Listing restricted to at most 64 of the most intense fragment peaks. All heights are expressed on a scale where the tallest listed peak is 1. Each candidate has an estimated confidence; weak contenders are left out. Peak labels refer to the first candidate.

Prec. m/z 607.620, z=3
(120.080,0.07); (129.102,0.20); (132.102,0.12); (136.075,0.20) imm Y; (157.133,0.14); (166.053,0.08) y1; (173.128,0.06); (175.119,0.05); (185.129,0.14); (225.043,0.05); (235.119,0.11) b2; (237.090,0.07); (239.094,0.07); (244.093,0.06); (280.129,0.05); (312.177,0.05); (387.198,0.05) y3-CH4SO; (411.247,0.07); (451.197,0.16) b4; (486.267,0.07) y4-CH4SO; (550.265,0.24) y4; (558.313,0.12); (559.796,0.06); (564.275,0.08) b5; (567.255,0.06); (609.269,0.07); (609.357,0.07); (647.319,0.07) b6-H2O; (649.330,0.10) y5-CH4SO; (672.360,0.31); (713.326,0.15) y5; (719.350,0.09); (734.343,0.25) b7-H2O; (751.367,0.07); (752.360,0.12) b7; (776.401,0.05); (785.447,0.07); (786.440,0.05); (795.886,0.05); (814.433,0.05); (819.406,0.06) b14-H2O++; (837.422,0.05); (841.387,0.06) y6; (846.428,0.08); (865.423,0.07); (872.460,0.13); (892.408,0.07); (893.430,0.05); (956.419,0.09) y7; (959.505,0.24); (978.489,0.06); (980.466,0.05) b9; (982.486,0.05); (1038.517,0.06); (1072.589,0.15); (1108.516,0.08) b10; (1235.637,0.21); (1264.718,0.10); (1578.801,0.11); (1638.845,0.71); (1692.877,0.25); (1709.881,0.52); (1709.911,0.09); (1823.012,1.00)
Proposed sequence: HPTDITSLDQYVERM(ox)
Assignment confidence: 99%
PTMs: oxidation on M15
Chemical formula: C77H121N21O28S
Calculated mass: 1819.8411 Da
From protein: Endoplasmin (HSP90B1, P14625)
Species: Homo sapiens
Stretches of unproven order: H1-P2, T3-D4, T6-S7, V12-R14

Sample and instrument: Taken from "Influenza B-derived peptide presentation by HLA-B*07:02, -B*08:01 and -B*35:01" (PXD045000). Sample species: Homo sapiens. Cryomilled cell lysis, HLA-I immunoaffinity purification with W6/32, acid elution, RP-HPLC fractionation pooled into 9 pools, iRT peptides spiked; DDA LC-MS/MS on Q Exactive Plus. The peptides under study were measured in the absence of a protease digestion step.